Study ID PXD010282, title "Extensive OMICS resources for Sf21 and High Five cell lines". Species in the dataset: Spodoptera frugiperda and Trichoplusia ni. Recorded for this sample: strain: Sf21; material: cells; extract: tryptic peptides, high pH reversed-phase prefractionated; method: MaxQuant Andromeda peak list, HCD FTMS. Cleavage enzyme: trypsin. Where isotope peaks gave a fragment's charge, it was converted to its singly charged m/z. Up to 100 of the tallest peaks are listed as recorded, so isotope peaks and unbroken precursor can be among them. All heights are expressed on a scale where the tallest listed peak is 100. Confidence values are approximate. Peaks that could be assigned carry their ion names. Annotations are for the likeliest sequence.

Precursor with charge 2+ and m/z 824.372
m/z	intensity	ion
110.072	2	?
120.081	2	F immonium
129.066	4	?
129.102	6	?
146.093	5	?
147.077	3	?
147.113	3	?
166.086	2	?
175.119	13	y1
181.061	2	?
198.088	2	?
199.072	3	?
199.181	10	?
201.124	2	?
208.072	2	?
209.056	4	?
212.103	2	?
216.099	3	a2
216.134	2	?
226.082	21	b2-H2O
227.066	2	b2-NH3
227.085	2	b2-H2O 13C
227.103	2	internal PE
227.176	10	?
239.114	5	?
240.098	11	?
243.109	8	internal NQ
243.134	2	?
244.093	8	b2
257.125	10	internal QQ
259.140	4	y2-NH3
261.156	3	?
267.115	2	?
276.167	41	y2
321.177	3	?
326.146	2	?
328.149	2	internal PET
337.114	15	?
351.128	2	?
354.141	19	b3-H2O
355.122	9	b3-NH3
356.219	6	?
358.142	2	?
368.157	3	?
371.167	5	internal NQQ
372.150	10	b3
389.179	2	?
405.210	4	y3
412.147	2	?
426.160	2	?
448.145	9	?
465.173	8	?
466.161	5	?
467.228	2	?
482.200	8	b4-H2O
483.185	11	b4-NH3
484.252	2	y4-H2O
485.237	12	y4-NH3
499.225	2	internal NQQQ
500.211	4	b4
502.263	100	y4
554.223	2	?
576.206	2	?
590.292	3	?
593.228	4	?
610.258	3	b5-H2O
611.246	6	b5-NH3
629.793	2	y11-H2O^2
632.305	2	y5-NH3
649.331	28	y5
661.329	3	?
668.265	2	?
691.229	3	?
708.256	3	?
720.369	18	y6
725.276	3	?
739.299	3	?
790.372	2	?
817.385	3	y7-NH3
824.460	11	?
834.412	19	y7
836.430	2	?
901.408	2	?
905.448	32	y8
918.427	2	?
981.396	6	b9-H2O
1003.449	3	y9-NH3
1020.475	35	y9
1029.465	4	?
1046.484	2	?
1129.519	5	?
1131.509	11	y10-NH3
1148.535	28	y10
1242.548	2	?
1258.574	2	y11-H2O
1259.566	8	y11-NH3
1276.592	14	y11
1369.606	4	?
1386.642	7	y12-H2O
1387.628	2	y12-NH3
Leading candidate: ENQQQDANAFPETR
Confidence in the match: 0.99
Monoisotopic mass: 1646.7285 Da
Matched intensity: 72%
Bonds covered: 12 of 13
Precursor neutral mass: 1646.729 Da
Residues the ladder does not order: E1-N2